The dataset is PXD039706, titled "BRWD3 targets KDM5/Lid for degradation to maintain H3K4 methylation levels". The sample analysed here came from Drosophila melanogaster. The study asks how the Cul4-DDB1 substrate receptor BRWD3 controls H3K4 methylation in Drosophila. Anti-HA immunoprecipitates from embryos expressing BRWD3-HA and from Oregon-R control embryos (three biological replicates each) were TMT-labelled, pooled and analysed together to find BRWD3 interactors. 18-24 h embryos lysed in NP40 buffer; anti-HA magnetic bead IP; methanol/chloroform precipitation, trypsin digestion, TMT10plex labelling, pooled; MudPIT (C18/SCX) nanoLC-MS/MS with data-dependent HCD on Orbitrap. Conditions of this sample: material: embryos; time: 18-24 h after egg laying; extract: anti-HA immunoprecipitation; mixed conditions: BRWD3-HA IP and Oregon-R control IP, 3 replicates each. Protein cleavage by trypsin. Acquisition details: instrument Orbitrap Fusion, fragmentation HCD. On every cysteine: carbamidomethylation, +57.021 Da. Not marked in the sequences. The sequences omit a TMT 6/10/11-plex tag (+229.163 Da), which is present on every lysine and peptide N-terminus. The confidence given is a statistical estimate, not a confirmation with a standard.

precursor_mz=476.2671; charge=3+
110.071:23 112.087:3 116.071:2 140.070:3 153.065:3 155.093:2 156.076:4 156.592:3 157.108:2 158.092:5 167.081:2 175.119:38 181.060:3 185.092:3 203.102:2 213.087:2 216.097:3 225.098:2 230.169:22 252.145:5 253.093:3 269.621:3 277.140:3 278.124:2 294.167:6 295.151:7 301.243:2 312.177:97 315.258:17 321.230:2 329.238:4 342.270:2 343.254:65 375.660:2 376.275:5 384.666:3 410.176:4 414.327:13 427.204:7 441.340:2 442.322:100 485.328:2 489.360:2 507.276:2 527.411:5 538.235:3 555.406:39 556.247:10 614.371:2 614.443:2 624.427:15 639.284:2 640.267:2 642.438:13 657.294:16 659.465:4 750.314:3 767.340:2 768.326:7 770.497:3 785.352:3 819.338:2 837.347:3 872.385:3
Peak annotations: y1 +R (175.12) | y2 +H (312.18) | y2^2+ (156.59) | y3 +D (427.20) | y4 +E (556.25) | y5 +T (657.29) | y6 +Q (785.35) | y7 +S (872.39) | b1 +L (343.25) | b2 +V (442.32) | b3 +L (555.41) | b4 +S (642.44) | b5 +Q (770.50) | y1-18 (157.11) | y1-17 (158.09) | y2-18 (294.17) | y2-17 (295.15) | y3-17 (410.18) | y4-18 (538.24) | y4-18^2+ (269.62) | y5-18 (639.28) | y5-17 (640.27) | y6-18 (767.34) | y6-17 (768.33) | y6-17^2+ (384.67) | b4-18 (624.43) | a1 (315.26) | a2 (414.33) | a3 (527.41) | a4 (614.44) | internal SQ (216.10) | internal DH-28 (225.10) | internal DH (253.09) | H immonium (110.07) | R-17 immonium (112.09) | intact tag (230.17)
Potential peptides: {"LVLSQTEDHR": "99%"}
PTMs: only the fixed ones
Formula: C58[13C]4H104N17[15N]O20
Theoretical neutral mass: 1425.7779 Da
Mass error: +1.1 ppm
Backbone bonds with an ion: 9 of 9
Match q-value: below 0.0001
Taxon: Drosophila melanogaster
Order taken from the database: none